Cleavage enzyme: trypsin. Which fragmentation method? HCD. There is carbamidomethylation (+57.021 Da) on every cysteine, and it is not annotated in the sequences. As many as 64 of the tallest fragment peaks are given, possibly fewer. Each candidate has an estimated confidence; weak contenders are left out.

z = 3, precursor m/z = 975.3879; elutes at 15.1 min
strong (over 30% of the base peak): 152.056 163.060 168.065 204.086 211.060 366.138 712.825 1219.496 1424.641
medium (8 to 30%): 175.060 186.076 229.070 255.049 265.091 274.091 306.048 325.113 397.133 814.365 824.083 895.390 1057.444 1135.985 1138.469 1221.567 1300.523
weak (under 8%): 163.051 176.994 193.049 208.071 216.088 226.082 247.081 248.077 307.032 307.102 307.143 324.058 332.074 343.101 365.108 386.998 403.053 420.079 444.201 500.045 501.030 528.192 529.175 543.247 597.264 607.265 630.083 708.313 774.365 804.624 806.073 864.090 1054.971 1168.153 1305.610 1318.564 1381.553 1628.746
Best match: ASQNITYHCK with an N-glycan of about 1703 Da, composition not settled
ID confidence: highly likely
Observed mass: 2923.142 Da
Marked peaks:
ion	m/z
ox HexNAc-2H2O	168.065
ox HexNAc-H2O	186.076
ox HexNAc	204.086
y2	307.143
ox HexHexNAc	366.138
y3	444.201
ox Hex2HexNAc	528.192
Y2+++	543.247
Y3+++	597.264
y4	607.265
y5	708.313
Y1++	712.825
Y2++	814.365
Y3++	895.390
b9-H2O	1057.444
Y0	1221.567
Y1	1424.641